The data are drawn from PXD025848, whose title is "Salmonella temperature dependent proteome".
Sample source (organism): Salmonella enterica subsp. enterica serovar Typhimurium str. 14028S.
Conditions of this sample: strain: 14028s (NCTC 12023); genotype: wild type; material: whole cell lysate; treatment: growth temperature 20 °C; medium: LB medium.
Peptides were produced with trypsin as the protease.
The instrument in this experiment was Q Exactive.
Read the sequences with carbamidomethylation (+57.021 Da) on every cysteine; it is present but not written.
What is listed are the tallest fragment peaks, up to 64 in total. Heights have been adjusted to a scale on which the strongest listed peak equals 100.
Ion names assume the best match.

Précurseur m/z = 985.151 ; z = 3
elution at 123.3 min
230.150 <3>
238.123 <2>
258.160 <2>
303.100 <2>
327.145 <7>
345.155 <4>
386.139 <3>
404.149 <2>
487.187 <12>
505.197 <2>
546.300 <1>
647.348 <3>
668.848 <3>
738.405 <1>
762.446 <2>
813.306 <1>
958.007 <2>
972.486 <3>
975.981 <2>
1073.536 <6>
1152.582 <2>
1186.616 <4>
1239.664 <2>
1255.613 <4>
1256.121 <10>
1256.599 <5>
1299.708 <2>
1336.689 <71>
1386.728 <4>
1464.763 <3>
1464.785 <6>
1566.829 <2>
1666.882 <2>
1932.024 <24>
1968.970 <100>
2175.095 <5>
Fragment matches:
546.300 y(5)
647.348 y(6)
972.486 y(9)
1073.536 y(10)
1186.616 y(11)
1299.708 y(12)
1386.728 y(13)
1932.024 y(18)
2175.095 y(20)
1255.613 y(23)^2
345.155 b(3)
958.007 y(18)-NH3^2
327.145 b(3)-H2O
1256.121 y(23)^2 isotope
Plausible peptides: {"ASWVGDYNEPSTFLSLLTSTHTGNISR": 0.90}
Modified residues: none; Share of listed intensity explained: 25%; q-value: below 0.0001; Residues whose order the peaks leave open: A1-W3, G5-Y7, N8-E9, P10-L14, S19-H21, G23-R27